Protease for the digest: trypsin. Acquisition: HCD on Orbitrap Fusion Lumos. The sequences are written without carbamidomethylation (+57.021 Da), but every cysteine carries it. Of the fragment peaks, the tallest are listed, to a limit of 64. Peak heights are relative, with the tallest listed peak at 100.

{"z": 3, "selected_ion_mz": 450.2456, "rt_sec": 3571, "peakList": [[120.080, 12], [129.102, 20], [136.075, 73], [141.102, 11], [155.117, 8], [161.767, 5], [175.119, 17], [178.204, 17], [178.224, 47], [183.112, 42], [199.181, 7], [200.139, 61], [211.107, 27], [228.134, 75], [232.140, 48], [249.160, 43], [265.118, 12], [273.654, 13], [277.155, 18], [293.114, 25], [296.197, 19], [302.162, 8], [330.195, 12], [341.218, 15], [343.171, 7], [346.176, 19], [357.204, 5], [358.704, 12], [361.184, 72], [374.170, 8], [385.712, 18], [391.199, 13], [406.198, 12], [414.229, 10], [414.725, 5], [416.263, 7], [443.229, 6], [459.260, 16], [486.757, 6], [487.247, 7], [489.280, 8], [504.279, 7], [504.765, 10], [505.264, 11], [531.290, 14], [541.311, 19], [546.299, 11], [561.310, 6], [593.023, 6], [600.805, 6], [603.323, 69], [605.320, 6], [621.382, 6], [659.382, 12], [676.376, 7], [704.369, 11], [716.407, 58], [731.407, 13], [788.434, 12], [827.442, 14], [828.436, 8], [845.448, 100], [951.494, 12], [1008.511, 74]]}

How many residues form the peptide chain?
It has 10 residues.

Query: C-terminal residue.
The residue is arginine (R).

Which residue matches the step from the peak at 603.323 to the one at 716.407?
A gap of 113.084 fits leucine or isoleucine (L/I), residue mass 113.084.

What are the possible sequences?
LNLYELK(gg)EGR
Match probability: 99%
Close rivals: -

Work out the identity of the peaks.
imm(Y) at 136.075 | y1 at 175.119 | a2 at 200.139 | b2-NH3 at 211.107 | b2 at 228.134 | y2 at 232.140 | int(LY-CO) at 249.160 | int(YE-CO) at 265.118 | int(LY) at 277.155 | int(YE) at 293.114 | y4++ at 302.162 | b3 at 341.218 | y3-H2O at 343.171 | y5++ at 358.704 | y3 at 361.184 | int(NLY) at 391.199 | int(LYE) at 406.198 | y6-H2O++ at 414.229 | b4-NH3 at 487.247 | b4 at 504.279 | y7++ at 504.765 | y7++ M+1 at 505.264 | y8++ at 561.310 | y4 at 603.323 | y5 at 716.407 | y6-H2O at 827.442 | y6-NH3 at 828.436 | y6 at 845.448 | y7 at 1008.511